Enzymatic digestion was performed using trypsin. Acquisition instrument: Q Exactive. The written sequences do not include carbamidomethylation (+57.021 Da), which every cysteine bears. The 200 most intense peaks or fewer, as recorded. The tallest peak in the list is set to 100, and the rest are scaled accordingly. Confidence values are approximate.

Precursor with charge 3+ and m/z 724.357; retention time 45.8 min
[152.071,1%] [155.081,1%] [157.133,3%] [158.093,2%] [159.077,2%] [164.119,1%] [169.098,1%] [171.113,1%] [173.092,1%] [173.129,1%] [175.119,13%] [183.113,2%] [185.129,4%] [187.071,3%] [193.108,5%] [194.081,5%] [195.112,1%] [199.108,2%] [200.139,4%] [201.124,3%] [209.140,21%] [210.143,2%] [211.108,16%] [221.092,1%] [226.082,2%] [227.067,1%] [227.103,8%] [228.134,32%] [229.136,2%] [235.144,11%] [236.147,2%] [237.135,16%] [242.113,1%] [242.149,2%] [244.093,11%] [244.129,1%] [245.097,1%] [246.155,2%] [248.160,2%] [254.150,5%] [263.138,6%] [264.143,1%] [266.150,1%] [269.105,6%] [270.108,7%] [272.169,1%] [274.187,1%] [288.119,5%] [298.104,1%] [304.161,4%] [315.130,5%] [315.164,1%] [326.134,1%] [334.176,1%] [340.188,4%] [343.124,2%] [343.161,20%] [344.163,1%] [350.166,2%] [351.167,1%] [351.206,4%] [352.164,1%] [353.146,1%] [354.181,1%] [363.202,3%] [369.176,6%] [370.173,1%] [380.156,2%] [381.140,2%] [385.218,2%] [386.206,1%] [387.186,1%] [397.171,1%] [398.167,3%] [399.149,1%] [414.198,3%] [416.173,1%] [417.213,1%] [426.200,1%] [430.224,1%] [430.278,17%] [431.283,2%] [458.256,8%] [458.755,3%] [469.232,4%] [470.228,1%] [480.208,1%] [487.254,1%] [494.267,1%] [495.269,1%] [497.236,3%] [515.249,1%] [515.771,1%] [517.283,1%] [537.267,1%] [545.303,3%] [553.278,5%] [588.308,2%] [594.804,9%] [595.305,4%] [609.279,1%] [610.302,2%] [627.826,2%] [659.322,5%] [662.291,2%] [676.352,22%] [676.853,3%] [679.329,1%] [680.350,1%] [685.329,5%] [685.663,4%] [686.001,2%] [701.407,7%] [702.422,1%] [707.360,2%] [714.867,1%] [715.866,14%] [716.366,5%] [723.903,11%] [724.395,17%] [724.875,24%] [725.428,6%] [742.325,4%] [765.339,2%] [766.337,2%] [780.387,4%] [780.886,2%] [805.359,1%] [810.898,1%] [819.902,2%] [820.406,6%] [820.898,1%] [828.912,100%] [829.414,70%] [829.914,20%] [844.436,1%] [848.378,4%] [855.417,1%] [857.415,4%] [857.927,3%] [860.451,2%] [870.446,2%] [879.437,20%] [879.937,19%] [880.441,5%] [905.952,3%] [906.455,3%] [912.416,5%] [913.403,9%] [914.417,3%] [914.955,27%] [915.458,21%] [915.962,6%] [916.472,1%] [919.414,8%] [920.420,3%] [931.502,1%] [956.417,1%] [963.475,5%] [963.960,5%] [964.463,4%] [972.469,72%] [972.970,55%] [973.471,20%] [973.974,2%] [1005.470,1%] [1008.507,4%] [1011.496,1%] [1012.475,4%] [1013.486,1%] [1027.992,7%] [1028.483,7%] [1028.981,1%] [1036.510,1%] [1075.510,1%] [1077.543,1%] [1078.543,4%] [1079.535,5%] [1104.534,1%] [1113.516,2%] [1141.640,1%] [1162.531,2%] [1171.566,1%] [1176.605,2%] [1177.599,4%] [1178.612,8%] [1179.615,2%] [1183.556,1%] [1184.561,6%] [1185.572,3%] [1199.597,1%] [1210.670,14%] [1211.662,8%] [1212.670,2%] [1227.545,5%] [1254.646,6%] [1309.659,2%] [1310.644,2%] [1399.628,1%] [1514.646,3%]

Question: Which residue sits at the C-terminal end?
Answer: Residue: arginine (R).

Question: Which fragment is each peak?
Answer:
175.119	y1+ +R
246.155	y2+ +A
430.278	y4+ +AL
545.303	y5+ +D
701.407	y6+ +R
351.206	y6++
458.256	y8++ +VD
515.771	y9++ +D
594.804	y11++ +SA
659.322	y12++ +E
715.866	y13++ +I
780.387	y14++ +E
828.912	y15++ +P
879.437	y16++ +T
914.955	y17++ +A
610.302	y17+++
972.469	y18++ +D
228.134	b2+ +VQ
343.161	b3+ +D
414.198	b4+ +A
515.249	b5+ +T
158.093	y1-NH3+
1171.566	y11-NH3+
819.902	y15-H2O++
820.406	y15-NH3++
905.952	y17-H2O++
963.960	y18-NH3++
1027.992	y19-NH3++
211.108	b2-NH3+
326.134	b3-NH3+
397.171	b4-NH3+
497.236	b5-H2O+
200.139	a2+
315.164	a3+
386.206	a4+
487.254	a5+
155.081	int(AT-H2O)
157.133	int(AL-CO)
159.077	int(SA)
171.113	int(TP-CO)
173.092	int(AT)
185.129	int(AL)
187.071	int(DA)
199.108	int(TP)
227.103	int(PE)
244.093	int(QD)
270.108	int(DAT-H2O)
288.119	int(DAT)
315.130	int(QDA)
340.188	int(PEI)
469.232	int(PEIE)
229.136	b2+ isotope
245.097	int(QD) isotope
344.163	b3+ isotope
431.283	y4+ isotope
458.755	y8++ isotope
595.305	y11++ isotope
716.366	y13++ isotope
780.886	y14++ isotope
829.414	y15++ isotope
829.914	y15++ 2nd isotope
879.937	y16++ isotope
880.441	y16++ 2nd isotope
906.455	y17-H2O++ isotope
915.458	y17++ isotope
915.962	y17++ 2nd isotope
964.463	y18-NH3++ isotope
972.970	y18++ isotope
973.471	y18++ 2nd isotope
973.974	y18++ 3rd isotope

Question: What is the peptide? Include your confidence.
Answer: VQDATPEIESADVDRDALAR, probability 0.99
Looks chimeric with: HMVAGMAGVLDTSR [z=2] - b2+ 269.105, y3+ 363.202, y11+ 1077.543, y12+ 1176.605, b12+ 1183.556